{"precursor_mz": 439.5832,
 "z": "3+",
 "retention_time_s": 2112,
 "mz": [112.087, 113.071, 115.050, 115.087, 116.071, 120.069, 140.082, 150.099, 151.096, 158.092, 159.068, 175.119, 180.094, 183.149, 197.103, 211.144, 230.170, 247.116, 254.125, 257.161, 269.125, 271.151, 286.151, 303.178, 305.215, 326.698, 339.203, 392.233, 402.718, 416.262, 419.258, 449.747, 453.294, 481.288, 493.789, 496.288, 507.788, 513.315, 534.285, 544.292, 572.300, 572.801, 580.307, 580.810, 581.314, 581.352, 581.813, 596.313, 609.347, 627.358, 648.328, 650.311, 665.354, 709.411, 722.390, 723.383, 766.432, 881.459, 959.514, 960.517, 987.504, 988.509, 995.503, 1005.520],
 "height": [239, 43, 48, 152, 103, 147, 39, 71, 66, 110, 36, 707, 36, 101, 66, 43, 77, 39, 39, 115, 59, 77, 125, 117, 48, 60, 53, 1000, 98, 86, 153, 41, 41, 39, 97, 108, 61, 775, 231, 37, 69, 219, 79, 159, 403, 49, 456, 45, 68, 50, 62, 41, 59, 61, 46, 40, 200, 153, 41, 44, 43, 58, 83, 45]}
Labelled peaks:
* 112.087 = immonium R-NH3
* 115.050 = internal-GG
* 158.092 = y(1)-NH3
* 175.119 = y(1)
* 183.149 = internal-PI-CO
* 211.144 = internal-PI
* 257.161 = y(4)++
* 271.151 = internal-GGR
* 286.151 = y(2)-NH3
* 303.178 = y(2)
* 305.215 = intact tag
* 326.698 = y(5)-NH3++
* 339.203 = internal-PIQ
* 392.233 = y(7)++
* 402.718 = b(5)++
* 416.262 = y(3)
* 419.258 = b(1)
* 449.747 = y(8)++
* 496.288 = y(4)-NH3
* 507.788 = b(7)++
* 513.315 = y(4)
* 534.285 = b(2)
* 648.328 = b(4)
* 709.411 = y(6)-NH3
* 766.432 = y(7)-NH3
* 881.459 = y(8)-NH3
Ranked matches:
1. [+304.2071]-NDGGRPIQR, almost certain
Molecular formula: C48[13C]7H94N18[15N]2O17
Theoretical neutral mass: 1315.7281 Da
Precursor mass error: -0.3 ppm
Matched intensity: 60%
Protein match: Titin (TTN, Q8WZ42)
Position in protein: 15136-15144
Species: Homo sapiens
Observed mass: 1315.728 Da

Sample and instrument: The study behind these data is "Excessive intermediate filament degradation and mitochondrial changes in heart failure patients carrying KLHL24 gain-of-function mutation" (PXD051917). Source species: Homo sapiens. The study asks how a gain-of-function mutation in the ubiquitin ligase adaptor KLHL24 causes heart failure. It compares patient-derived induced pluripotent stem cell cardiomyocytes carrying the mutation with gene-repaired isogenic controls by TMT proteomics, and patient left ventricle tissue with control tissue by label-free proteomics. Proteolysis: trypsin. Fragment spectra were generated by HCD and measured on Orbitrap Exploris 480.